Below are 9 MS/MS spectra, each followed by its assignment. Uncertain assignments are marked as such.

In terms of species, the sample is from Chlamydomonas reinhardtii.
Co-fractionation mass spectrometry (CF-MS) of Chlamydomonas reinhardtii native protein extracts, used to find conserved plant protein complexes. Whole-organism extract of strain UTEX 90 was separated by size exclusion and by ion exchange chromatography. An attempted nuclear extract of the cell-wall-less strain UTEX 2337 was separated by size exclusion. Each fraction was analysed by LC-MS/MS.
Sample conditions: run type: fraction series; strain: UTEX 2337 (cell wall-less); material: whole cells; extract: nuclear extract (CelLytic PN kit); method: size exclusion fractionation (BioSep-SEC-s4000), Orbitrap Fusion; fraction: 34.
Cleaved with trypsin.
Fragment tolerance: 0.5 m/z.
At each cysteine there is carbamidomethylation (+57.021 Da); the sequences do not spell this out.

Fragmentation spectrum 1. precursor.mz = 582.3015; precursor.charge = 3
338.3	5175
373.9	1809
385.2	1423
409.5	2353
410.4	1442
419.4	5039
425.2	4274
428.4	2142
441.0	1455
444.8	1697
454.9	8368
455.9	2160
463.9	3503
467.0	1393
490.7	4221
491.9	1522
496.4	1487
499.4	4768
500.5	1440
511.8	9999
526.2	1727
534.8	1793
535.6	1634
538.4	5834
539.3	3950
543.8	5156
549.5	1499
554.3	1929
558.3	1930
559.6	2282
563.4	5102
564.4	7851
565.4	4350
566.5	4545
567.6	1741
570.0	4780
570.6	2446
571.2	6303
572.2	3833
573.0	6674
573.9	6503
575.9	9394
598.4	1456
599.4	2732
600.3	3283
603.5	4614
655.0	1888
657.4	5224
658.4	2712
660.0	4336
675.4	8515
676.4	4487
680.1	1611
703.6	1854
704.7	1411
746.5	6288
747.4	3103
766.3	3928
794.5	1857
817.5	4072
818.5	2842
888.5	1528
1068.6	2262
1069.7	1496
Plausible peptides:
#1 RVEGSAGPTAAAHLSYR picked at isotope +2 (secure, 99%)
Modifications: none
Matched intensity: 45%
Cleavages seen: 10 of 16
Annotation:
425.2,y3
538.4,y4
675.4,y5
746.5,y6
373.9,y6++
817.5,y7
409.5,y7++
888.5,y8
444.8,y8++
543.8,y10++
680.1,y14++
385.2,b3
600.3,b6
657.4,b7
428.4,b9++
463.9,b10++
499.4,b11++
1068.6,b12
603.5,b13++
660.0,b14++
703.6,b15++
338.3,y2 or y5++
534.8,b12++ or y10-H2O++
575.9,p-H2O+++
676.4,y5 iso1
747.4,y6 iso1
1069.7,b12 iso1

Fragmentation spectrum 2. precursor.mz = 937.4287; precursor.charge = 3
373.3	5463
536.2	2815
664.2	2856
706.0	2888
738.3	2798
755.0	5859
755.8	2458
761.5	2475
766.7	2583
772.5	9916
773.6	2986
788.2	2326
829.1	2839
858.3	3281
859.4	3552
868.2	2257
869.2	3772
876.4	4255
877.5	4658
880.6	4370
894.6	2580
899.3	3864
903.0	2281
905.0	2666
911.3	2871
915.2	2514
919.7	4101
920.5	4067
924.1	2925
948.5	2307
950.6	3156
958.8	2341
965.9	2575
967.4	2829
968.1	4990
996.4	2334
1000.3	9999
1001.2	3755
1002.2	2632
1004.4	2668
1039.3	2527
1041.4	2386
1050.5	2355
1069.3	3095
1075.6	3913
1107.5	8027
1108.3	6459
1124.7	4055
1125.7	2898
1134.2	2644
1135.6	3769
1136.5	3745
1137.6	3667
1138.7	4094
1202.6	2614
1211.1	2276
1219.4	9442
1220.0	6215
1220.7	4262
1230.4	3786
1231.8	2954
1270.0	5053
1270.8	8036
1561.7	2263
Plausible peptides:
#1 SSGVTGSSAAAAGAGDGGLSLSDGPDGAYTPR picked at isotope +1 (probable, 90%)
Modifications: none
Matched intensity: 26%
Cleavages seen: 8 of 31
Annotation:
373.3,y3
536.2,y4
1135.6,y11
868.2,y18++
1004.4,b13
1075.6,b14
738.3,b19++
1561.7,b20
1219.4,b29++
1270.0,b30++
894.6,y19-H2O++
772.5,b20-H2O++
829.1,b21-H2O++
876.4,b11 or y8
967.4,y21++ or b24++

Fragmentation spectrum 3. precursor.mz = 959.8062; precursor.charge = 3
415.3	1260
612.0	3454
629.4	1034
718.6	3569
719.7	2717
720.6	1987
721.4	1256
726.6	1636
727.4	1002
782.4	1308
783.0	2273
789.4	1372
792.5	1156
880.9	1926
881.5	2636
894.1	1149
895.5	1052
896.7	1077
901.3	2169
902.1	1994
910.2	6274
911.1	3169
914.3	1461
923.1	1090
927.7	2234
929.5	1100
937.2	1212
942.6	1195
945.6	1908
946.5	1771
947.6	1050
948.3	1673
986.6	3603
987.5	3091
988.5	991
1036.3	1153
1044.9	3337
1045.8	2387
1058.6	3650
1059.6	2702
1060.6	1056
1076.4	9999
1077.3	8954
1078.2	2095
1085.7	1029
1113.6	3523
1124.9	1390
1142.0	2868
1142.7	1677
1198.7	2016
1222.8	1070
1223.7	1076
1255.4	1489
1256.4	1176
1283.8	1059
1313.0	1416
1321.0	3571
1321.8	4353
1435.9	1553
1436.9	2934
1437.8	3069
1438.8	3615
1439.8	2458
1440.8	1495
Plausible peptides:
#1 HVMNLGHGVLPGTPEDHVGHYFHVAR picked at isotope +1 (secure, 98%)
Modifications: none
Matched intensity: 31%
Cleavages seen: 13 of 25
Annotation:
629.4,y5
792.5,y6
929.5,y7
986.6,y8
1085.7,y9
1222.8,y10
612.0,y10++
782.4,y13++
910.2,y16++
1044.9,y19++
1142.0,y21++
1255.4,y23++
1321.0,y24++
880.9,y24+++
789.4,b7
945.6,b9
1058.6,b10
896.7,b17++
1124.9,b21++
1059.6,b10 iso1

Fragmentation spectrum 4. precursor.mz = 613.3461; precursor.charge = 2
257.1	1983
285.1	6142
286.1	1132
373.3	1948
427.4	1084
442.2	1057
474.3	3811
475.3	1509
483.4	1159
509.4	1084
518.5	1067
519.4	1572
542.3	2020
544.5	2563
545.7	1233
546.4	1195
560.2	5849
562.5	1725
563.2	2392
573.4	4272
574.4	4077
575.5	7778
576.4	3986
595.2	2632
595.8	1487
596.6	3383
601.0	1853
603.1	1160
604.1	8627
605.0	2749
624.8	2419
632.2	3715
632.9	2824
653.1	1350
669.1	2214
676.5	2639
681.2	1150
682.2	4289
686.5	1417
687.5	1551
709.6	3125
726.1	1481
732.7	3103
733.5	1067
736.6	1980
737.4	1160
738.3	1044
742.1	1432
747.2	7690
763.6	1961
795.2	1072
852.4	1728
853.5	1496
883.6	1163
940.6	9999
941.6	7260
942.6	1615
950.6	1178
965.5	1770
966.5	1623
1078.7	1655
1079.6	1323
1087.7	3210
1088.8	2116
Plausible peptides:
#1 HFGPQWVLLK picked at isotope +1 (secure, 99%)
Modifications: none
Matched intensity: 31%
Cleavages seen: 6 of 9
Annotation:
373.3,y3
883.6,y7
940.6,y8
1087.7,y9
544.5,y9++
285.1,b2
852.4,b7
965.5,b8
1078.7,b9
257.1,a2
604.1,p-H2O++
941.6,y8 iso1
1079.6,b9 iso1
1088.8,y9 iso1

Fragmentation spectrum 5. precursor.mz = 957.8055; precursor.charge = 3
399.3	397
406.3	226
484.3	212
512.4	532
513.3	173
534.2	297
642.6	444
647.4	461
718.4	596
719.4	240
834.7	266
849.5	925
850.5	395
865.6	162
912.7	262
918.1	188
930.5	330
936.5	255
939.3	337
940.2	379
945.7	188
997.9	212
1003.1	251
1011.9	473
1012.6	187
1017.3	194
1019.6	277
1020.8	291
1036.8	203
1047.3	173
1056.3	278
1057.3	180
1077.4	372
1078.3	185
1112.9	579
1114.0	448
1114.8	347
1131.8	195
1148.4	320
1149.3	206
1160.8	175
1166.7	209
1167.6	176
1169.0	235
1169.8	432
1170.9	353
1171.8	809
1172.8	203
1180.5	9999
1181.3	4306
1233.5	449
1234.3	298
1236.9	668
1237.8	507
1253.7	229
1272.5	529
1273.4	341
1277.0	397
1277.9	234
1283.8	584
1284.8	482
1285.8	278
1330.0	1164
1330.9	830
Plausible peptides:
#1 VLDALPTEAHPMTQ(deam)LSM(ox)GIMALQSGSR (favoured, 70%)
#2 VLDALPTEAHPMTQLSM(ox)GIMALQSGSR picked at isotope +1 (outside chance, 15%)
Annotation for the leading candidate:
406.3,y4
534.2,y5
647.4,y6
718.4,y7
849.5,y8
1019.6,y10
1166.7,y11
1253.7,y12
1180.5,y22++
1330.0,y25++
399.3,b4
512.4,b5
1169.8,b22++
1171.8,y22-H2O++
484.3,a5
513.3,b5 iso1
719.4,y7 iso1
850.5,y8 iso1
1167.6,y11 iso1

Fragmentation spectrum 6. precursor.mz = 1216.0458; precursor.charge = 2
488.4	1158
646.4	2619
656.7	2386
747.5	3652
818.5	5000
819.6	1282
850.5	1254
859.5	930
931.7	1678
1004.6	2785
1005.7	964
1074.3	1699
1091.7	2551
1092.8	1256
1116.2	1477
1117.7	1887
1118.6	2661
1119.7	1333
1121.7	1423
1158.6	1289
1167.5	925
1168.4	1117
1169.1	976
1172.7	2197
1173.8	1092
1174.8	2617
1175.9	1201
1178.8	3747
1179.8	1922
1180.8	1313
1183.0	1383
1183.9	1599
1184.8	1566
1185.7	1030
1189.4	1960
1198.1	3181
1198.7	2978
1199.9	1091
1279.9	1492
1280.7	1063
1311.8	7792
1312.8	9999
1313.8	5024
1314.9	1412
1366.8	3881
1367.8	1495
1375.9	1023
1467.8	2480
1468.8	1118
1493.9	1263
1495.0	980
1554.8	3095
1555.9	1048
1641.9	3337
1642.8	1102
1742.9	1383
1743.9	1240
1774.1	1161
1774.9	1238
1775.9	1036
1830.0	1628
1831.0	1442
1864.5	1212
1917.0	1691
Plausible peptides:
#1 PASASTSSTSSTSTSSWATGTGAGAGR (secure, 99%)
Modifications: none
Matched intensity: 42%
Cleavages seen: 15 of 26
Annotation:
488.4,y6
646.4,y8
747.5,y9
818.5,y10
1004.6,y11
1091.7,y12
1178.8,y13
1279.9,y14
1366.8,y15
1467.8,y16
1554.8,y17
1641.9,y18
1742.9,y19
1830.0,y20
1917.0,y21
859.5,b10-H2O
819.6,y10 iso1
1005.7,y11 iso1
1092.8,y12 iso1
1179.8,y13 iso1
1280.7,y14 iso1
1367.8,y15 iso1
1468.8,y16 iso1
1555.9,y17 iso1
1642.8,y18 iso1
1743.9,y19 iso1
1831.0,y20 iso1

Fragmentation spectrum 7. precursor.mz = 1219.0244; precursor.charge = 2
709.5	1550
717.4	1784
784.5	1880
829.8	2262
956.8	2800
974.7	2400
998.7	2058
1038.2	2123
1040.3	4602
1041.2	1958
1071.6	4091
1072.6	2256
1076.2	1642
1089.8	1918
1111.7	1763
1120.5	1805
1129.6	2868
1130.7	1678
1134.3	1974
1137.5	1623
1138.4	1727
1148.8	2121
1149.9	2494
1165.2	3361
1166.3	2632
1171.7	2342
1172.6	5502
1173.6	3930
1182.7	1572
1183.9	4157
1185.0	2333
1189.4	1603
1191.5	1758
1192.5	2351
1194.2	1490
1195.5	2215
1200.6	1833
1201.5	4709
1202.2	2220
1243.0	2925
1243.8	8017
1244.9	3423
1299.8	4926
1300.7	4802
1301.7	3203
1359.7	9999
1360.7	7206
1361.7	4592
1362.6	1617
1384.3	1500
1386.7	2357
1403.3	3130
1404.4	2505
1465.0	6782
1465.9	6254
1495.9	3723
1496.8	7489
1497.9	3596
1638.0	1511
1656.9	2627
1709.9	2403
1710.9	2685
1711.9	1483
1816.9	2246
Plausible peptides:
#1 VDNYECCPVGLMDVTYEPFK picked at isotope +1 (favoured, 80%)
Annotation:
784.5,y6
998.7,y8
1129.6,y9
1299.8,y11
1495.9,y13
1137.5,b9
1638.0,y14-H2O
1120.5,b9-NH3
1111.7,y18++ or y9-H2O
1130.7,y9 iso1
1300.7,y11 iso1

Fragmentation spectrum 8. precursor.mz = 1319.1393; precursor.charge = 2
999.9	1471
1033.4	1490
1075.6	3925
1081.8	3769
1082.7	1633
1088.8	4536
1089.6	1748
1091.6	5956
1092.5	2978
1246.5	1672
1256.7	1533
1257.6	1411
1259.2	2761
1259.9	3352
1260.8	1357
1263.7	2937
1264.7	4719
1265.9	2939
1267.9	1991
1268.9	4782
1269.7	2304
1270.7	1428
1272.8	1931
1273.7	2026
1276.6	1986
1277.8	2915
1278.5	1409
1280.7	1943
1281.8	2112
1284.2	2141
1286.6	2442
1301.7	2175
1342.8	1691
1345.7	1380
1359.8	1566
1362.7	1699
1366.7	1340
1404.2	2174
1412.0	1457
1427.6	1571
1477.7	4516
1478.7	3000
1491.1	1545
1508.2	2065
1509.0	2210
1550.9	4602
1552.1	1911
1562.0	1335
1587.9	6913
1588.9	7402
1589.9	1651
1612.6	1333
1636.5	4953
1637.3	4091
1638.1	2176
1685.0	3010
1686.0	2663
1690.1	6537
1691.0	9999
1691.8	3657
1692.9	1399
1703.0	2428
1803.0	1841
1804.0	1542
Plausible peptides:
#1 GLTGIMNFTNPGAVSHNEILEMYK picked at isotope +1 (uncertain, 60%)
Annotation:
1263.7,y10
1362.7,y11
1587.9,y14
1803.0,y16
1588.9,y14 iso1
1804.0,y16 iso1

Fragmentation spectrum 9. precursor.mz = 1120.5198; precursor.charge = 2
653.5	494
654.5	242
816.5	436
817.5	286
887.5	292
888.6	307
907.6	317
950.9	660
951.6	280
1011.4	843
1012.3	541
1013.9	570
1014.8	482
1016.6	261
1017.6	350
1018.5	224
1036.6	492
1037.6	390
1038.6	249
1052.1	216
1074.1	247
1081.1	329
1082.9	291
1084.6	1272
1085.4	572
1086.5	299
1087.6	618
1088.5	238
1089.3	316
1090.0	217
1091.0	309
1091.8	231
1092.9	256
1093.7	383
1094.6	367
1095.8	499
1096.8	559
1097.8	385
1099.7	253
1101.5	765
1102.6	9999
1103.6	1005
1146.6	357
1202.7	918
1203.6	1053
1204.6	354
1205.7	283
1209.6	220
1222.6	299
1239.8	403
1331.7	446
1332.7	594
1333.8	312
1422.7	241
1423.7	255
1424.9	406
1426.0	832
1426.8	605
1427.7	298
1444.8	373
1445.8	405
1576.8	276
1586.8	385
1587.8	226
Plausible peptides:
#1 CFLELMLEGEEAYTTYLR picked at isotope +2 (probable, 90%)
Modifications: only the fixed ones
Matched intensity: 18%
Cleavages seen: 8 of 17
Annotation:
653.5,y5
816.5,y6
887.5,y7
1016.6,y8
1202.7,y10
1331.7,y11
1444.8,y12
907.6,b7
1036.6,b8
1093.7,b9
1222.6,b10
1422.7,b12
654.5,y5 iso1
817.5,y6 iso1
1037.6,b8 iso1
1423.7,b12 iso1
1445.8,y12 iso1